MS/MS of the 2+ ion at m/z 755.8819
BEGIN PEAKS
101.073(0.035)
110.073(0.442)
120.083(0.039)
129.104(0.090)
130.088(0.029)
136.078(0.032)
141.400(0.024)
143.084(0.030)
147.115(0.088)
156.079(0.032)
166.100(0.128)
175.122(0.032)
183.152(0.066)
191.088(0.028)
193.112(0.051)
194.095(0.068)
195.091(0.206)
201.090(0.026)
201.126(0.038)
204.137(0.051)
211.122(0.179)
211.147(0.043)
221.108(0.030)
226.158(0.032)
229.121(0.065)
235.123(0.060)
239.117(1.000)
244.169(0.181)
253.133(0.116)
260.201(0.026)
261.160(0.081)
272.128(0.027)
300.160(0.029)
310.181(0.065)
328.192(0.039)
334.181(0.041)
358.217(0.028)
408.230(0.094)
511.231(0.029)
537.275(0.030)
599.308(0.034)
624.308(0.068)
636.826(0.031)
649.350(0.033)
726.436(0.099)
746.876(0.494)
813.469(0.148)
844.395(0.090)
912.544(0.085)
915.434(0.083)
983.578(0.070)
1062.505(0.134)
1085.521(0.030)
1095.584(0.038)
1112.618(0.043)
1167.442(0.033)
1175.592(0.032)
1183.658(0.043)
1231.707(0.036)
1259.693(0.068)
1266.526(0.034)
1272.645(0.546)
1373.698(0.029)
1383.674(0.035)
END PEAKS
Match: HTPIFAGYSEFGGK, probability 0.99
Mods: none; Formula: C71H99N17O20; Intensity explained: 64%; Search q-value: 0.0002; Protein: Aminomethyltransferase (gcvT, A0A2X0S375); Residues: 6-19; Taxon: Brochothrix thermosphacta; Measured neutral mass: 1509.749 Da
Fragment annotation: 110.073 H immonium; 120.083 F immonium; 129.104 y1-H2O; 130.088 y1-NH3; 136.078 Y immonium; 147.115 y1; 183.152 int PI-CO; 204.137 y2; 211.122 a2; 211.147 int PI; 221.108 b2-H2O; 239.117 b2; 261.160 y3; 358.217 int PIF; 408.230 y4; 537.275 y5; 624.308 y6; 636.826 y12 2+; 649.350 b6-H2O; 746.876 parent-H2O 2+; 844.395 y8; 915.434 y9; 1062.505 y10; 1085.521 b10-H2O; 1175.592 y11; 1272.645 y12; 1373.698 y13

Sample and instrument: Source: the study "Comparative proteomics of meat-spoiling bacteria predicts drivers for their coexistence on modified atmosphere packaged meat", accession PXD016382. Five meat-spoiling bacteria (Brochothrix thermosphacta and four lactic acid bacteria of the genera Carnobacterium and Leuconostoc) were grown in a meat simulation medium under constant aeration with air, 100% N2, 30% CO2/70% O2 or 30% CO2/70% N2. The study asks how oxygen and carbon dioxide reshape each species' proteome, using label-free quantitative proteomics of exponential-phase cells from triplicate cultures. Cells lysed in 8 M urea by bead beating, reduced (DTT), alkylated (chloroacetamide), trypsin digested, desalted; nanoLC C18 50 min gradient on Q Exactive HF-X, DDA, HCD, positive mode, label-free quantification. enzyme=trypsin. The fragmentation method was HCD, and the measurements were made on Q Exactive HF-X.